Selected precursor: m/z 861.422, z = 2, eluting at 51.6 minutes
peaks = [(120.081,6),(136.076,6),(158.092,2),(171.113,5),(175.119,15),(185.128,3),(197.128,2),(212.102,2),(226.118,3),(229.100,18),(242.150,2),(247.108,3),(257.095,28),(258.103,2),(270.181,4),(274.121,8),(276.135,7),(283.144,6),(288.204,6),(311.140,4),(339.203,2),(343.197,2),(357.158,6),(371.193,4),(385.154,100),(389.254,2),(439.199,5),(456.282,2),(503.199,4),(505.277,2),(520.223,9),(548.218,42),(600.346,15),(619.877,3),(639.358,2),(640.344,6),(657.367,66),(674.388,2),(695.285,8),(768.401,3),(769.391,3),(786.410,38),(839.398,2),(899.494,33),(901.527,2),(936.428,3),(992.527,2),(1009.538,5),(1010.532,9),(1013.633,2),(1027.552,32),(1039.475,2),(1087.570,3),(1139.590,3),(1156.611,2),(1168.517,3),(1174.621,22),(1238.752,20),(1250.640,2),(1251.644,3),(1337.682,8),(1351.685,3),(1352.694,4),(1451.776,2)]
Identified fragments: 175.12 = y1 +R | 288.20 = y2 +I | 389.25 = y3 +T | 600.35 = y5 +PN | 657.37 = y6 +G | 786.41 = y7 +E | 899.49 = y8 +L | 1027.55 = y9 +Q | 1174.62 = y10 +F | 1337.68 = y11 +Y | 257.10 = b2 +C[+39.9949]L | 385.15 = b3 +Q | 548.22 = b4 +Y | 695.29 = b5 +F | 936.43 = b7 +QL | 158.09 = y1-NH3 | 639.36 = y6-H2O | 640.34 = y6-NH3 | 768.40 = y7-H2O | 769.39 = y7-NH3 | 1009.54 = y9-H2O | 1010.53 = y9-NH3 | 505.28 = y9-H2O 2+ | 1156.61 = y10-H2O | 229.10 = a2 | 357.16 = a3 | 520.22 = a4 | 212.10 = internal PN | 242.15 = internal LQ | 276.14 = internal FQ | 283.14 = internal YF-CO | 311.14 = internal YF | 371.19 = internal QLE | 439.20 = internal QYF | 120.08 = imm F | 136.08 = imm Y
Interpretation: C[+39.9949]LQYFQLEGPNTIR
Reliability: medium, 75%
Could also be: none in contention

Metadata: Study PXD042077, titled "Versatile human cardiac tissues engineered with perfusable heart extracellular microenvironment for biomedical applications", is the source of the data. The sample material stems from Sus scrofa domesticus. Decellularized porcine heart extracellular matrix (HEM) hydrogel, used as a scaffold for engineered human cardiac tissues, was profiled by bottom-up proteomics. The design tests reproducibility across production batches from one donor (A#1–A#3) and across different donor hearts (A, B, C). Experimental condition: material: decellularized heart extracellular matrix hydrogel. Digestion of the proteins employed trypsin. The instrument in this experiment was Q Exactive HF; ions were fragmented by HCD.